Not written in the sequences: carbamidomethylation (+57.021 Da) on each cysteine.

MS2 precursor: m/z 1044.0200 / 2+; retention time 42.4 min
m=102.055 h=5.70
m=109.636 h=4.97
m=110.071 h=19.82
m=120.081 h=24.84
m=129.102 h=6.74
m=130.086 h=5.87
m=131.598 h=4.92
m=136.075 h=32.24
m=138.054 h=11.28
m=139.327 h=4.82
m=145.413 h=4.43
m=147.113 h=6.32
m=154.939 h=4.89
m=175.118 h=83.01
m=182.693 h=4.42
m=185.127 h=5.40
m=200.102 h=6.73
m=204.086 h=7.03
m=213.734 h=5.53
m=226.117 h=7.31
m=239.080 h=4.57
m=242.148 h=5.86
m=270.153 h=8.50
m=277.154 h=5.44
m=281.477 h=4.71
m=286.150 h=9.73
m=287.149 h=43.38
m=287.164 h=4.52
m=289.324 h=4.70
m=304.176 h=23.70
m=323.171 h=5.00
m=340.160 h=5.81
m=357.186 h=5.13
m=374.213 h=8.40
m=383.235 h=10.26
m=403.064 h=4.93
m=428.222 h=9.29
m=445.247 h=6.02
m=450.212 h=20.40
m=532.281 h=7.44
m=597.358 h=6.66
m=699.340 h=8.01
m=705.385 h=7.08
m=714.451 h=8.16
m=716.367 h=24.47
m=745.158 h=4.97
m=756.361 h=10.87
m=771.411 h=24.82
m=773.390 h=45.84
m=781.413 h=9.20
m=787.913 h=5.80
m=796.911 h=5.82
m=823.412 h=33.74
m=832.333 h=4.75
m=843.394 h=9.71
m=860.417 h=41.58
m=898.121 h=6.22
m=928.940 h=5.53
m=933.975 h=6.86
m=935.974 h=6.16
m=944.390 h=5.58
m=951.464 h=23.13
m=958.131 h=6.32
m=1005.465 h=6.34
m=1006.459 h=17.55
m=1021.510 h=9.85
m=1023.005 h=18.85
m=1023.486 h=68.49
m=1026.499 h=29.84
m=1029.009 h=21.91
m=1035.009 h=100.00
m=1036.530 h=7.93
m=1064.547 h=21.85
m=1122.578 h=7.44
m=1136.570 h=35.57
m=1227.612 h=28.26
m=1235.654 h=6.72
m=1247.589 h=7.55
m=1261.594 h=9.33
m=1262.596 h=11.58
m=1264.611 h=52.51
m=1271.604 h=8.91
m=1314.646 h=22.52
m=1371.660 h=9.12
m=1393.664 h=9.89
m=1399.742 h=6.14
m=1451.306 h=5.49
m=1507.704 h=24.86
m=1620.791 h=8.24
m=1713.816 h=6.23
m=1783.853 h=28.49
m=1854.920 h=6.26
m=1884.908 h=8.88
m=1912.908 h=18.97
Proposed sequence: FRYLNEQLYSGPSSAAQR [almost certain]
Elemental formula: C92H139N27O29; Calculated mass: 2086.0232 Da; Precursor error: +1.1 ppm; Explained intensity: 70%; Cleavages seen: 14 of 17; Taxon: Homo sapiens
Annotated peaks: 102.055: immonium E | 120.081: immonium F | 136.075: immonium Y | 175.118: y1 | 200.102: internal AQ | 242.148: internal QL | 277.154: internal YL | 286.150: y2-NH3 | 287.149: b2-NH3 | 304.176: b2 | 357.186: y3-NH3 | 374.213: y3 | 428.222: y4-NH3 | 445.247: y4 | 450.212: b3-NH3 | 532.281: y5 | 699.340: y7-NH3 | 716.367: y7 | 756.361: y8-NH3 | 773.390: y8 | 823.412: b6 | 843.394: y9-NH3 | 860.417: y9 | 951.464: b7 | 1005.465: y10-H2O | 1006.459: y10-NH3 | 1023.486: y10 | 1035.009: p-H2O++ | 1064.547: b8 | 1136.570: y11 | 1227.612: b9 | 1247.589: y12-NH3 | 1264.611: y12 | 1314.646: b10 | 1371.660: b11 | 1393.664: y13 | 1507.704: y14 | 1620.791: y15 | 1713.816: b15 | 1783.853: y16 | 1884.908: a17 | 1912.908: b17

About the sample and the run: The origin of the sample is Homo sapiens. Conditions of this sample: strain: HEK293; material: cells; extract: total proteome; method: SILAC labelling; fraction: 11. Protease for the digest: trypsin. Fragmented using HCD.